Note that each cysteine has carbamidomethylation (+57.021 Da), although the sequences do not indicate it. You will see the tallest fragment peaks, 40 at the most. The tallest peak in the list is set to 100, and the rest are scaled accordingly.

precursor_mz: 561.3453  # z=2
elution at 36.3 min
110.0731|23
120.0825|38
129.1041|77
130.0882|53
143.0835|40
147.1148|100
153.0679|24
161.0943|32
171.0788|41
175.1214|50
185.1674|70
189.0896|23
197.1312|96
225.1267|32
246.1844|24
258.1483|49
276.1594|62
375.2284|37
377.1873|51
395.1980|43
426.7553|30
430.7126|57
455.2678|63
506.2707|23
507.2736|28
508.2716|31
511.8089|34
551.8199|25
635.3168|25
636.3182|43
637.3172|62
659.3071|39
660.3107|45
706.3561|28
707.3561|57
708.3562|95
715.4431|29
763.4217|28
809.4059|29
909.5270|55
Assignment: VIGHEGIGIVK
Chance of being right: 0.99
Formula: C51H88N14O14; Backbone bonds with an ion: 7 of 10; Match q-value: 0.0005; Species: Carnobacterium divergens; Precursor neutral mass: 1120.676 Da; Order taken from the database: E5-G8
Identified fragments:
110.0731|23 <H immonium>
120.0825|38 <unknown>
129.1041|77 <y1-H2O>
130.0882|53 <y1-NH3>
143.0835|40 <unknown>
147.1148|100 <y1>
153.0679|24 <unknown>
161.0943|32 <unknown>
171.0788|41 <unknown>
175.1214|50 <unknown>
185.1674|70 <a2>
189.0896|23 <unknown>
197.1312|96 <unknown>
225.1267|32 <unknown>
246.1844|24 <y2>
258.1483|49 <unknown>
276.1594|62 <unknown>
375.2284|37 <unknown>
377.1873|51 <unknown>
395.1980|43 <unknown>
426.7553|30 <y8^2>
430.7126|57 <unknown>
455.2678|63 <y9^2>
506.2707|23 <unknown>
507.2736|28 <unknown>
508.2716|31 <unknown>
511.8089|34 <y10^2>
551.8199|25 <unknown>
635.3168|25 <unknown>
636.3182|43 <unknown>
637.3172|62 <unknown>
659.3071|39 <unknown>
660.3107|45 <unknown>
706.3561|28 <unknown>
707.3561|57 <unknown>
708.3562|95 <unknown>
715.4431|29 <y7>
763.4217|28 <b8>
809.4059|29 <unknown>
909.5270|55 <y9>

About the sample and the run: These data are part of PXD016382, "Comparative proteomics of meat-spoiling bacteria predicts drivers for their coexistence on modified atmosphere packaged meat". Sample details: material: bacterial cells; medium: meat simulation medium; time: exponential growth phase. The proteins underwent trypsin digestion. MS2 spectra: HCD, acquired on Q Exactive HF-X.